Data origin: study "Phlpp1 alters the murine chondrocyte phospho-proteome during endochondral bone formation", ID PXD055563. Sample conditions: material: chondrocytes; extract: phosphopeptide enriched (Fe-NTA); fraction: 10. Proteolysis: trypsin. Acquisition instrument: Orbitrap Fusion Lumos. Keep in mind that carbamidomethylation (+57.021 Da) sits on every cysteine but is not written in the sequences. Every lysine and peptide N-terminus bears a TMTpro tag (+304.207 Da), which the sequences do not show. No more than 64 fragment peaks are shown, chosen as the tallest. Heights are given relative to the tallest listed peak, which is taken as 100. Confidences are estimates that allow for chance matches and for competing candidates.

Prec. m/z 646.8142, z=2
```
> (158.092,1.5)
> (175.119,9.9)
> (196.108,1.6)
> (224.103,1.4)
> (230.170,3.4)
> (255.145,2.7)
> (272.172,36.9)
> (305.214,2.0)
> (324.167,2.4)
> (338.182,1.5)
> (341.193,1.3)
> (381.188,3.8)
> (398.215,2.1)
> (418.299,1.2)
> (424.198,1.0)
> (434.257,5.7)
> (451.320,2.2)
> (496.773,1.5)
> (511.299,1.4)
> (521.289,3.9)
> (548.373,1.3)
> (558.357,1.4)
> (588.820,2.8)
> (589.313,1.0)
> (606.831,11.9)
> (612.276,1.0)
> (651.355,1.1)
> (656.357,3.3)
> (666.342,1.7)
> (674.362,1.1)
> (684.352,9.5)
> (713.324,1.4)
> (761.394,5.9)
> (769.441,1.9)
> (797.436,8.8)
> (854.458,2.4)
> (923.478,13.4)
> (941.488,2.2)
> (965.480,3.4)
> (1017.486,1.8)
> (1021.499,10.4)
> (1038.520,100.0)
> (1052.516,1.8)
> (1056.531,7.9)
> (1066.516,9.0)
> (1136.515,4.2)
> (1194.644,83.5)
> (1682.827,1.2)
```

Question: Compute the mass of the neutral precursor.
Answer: The m/z less the proton mass (1.00728), all multiplied by 2, is 1291.614 Da.

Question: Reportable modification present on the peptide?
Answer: Yes, as follows: phosphorylation on S6.

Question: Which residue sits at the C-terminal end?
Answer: Arginine, symbol R.

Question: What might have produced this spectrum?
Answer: ESYIGS[+79.9663]PR 99%

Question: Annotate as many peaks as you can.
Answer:
ion	m/z
y1-NH3	158.092
y1	175.119
y2-NH3	255.145
y2	272.172
cleaved tag	305.214
y3-H3PO4	341.193
y4-H3PO4	398.215
b1	434.257
y5-H3PO4	511.299
b2	521.289
a3	656.357
b3-H2O	666.342
y6-H3PO4	674.362
b3	684.352
y7-H3PO4	761.394
a4	769.441
b4	797.436
b5	854.458
b6-H3PO4	923.478

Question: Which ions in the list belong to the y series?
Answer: y1 and y2.